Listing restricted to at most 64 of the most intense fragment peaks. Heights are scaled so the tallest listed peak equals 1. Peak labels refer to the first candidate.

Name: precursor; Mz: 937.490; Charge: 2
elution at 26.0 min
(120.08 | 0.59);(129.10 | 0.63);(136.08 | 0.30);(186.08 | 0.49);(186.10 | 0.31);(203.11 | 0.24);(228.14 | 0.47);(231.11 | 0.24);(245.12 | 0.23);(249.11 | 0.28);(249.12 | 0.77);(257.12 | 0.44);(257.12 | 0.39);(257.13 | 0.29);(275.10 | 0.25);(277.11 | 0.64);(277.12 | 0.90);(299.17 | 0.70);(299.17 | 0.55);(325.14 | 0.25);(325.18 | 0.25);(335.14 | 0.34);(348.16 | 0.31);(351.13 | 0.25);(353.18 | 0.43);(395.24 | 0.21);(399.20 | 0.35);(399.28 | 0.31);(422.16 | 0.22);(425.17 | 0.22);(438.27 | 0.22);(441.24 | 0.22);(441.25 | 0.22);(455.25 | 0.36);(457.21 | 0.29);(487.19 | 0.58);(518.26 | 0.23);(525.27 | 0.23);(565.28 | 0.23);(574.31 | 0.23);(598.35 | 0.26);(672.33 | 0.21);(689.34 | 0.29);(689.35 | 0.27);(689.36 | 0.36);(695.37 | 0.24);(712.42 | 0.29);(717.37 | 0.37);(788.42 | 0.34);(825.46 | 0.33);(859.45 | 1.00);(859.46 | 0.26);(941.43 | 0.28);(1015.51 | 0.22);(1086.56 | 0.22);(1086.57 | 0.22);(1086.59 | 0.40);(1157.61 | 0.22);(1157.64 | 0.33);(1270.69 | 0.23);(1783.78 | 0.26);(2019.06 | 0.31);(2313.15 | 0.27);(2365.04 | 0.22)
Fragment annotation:
574.31,y5
689.35,y6
788.42,y7
859.45,y8
1086.59,y10
1157.61,y11
1270.69,y12
277.12,b2
348.16,b3
1015.51,b10
1086.56,b11
672.33,y6-NH3
249.12,a2
257.12,internal-AQG
Sequence: FEAQGALANIAVDKANLE
How sure: secure, 99%
Modifications: none
Molecular formula: C82H132N22O28
Monoisotopic mass: 1872.9581 Da
Backbone bonds with an ion: 9 of 17
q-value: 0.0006
Protein match: HLA class II histocompatibility antigen, DR alpha chain (HLA-DRA, P01903)
Protein positions: 79-96
Organism: Homo sapiens
Stretches of unproven order: F1-E2, Q4-A6, N9-I10, K14-E18

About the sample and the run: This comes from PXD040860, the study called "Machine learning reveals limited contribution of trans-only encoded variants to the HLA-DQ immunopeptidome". The origin of the sample is Homo sapiens. Sample conditions: run type: fraction series; strain: IHW09090; material: HLA-homozygous B lymphoblastoid cells; medium: RPMI with 15% fetal bovine serum and sodium pyruvate; extract: HLA-DQ-bound peptides (SPVL3 antibody affinity eluate); fraction: RP-HPLC fraction 22. Protease digestion: not performed. Note that the instrument was TripleTOF 5600.